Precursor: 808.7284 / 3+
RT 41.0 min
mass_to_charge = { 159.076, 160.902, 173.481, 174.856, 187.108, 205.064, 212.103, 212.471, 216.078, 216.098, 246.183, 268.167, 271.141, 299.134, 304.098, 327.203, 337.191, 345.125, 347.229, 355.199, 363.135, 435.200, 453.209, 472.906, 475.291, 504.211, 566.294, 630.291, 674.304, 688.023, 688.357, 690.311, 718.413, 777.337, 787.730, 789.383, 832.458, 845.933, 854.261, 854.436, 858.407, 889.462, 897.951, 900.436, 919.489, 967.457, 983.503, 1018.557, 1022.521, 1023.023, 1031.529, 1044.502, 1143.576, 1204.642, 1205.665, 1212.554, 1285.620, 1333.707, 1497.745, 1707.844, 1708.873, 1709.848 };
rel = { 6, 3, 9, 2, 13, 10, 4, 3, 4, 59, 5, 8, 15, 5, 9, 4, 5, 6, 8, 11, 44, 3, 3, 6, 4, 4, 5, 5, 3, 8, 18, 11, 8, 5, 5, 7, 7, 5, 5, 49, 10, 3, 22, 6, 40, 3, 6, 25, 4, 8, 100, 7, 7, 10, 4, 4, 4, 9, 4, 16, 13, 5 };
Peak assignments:
- 246.18: y2
- 347.23: y3
- 475.29: y4
- 718.41: y7
- 832.46: y8
- 919.49: y9
- 1018.56: y10
- 1204.64: y11
- 1333.71: y12
- 1707.84: y16
- 854.44: y16(2+)
- 897.95: y17(2+)
- 1031.53: y20(2+)
- 159.08: b2
- 216.10: b3
- 363.14: b4
- 630.29: b7
- 845.93: y16-NH3(2+)
- 1022.52: y20-H2O(2+)
- 1023.02: y20-NH3(2+)
- 299.13: b4-CH4SO
- 345.13: b4-H2O
- 453.21: b6-CH4SO
- 566.29: b7-CH4SO
- 187.11: int. VS
- 205.06: int. GM(ox)
- 212.10: int. PGG
- 268.17: int. PGL
- 355.20: int. PGLS
- 504.21: int. PGGYE
- 690.31: int. PGGYEK(cm)
Possible identities:
#1 SAGM(ox)PGLSPGGYEK(cm)VSNSGVQTVK | likely
Observed mass: 2423.163 Da

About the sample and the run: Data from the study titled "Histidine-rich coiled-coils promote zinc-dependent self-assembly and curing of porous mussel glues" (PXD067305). Species sampled: Mytilus edulis. Gel bands reduced with DTT, alkylated with iodoacetic acid, trypsin digested; nano-LC on Acclaim PepMap C18, 3 h 2-35% acetonitrile gradient; Orbitrap Fusion, MS1 120,000 resolution, HCD MS2 at top speed. The proteins underwent trypsin digestion. Instrument used: Orbitrap Fusion.